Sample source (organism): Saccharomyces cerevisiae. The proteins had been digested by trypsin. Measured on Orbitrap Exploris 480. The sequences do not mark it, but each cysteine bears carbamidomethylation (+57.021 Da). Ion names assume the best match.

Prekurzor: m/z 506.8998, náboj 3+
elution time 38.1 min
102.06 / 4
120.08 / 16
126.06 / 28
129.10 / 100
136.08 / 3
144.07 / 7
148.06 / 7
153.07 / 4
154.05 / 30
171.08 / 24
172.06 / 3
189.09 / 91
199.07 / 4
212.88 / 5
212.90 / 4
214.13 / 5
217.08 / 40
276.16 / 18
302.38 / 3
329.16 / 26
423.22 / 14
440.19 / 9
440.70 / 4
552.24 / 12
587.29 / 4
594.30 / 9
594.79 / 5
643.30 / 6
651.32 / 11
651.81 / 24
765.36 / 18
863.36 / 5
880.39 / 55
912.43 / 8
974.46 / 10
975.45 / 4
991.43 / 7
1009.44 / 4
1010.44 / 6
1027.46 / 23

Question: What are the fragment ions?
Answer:
mz,ion
102.06,E immonium
120.08,F immonium
148.06,y1
189.09,a2
199.07,b2-H2O
217.08,b2
276.16,y2
329.16,int. DGR
423.22,y3
552.24,int. PPQND
594.30,y10 2+
643.30,y11-NH3 2+
651.81,y11 2+
974.46,y8

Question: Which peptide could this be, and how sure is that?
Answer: SEDGRPPQNDFKE
ID confidence: 99%
Runners-up: -

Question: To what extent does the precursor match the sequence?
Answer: A theoretical m/z of 506.8988 puts the error at +1.9 ppm.

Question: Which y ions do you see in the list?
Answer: y1, y2, y3, y8, y10 and y11.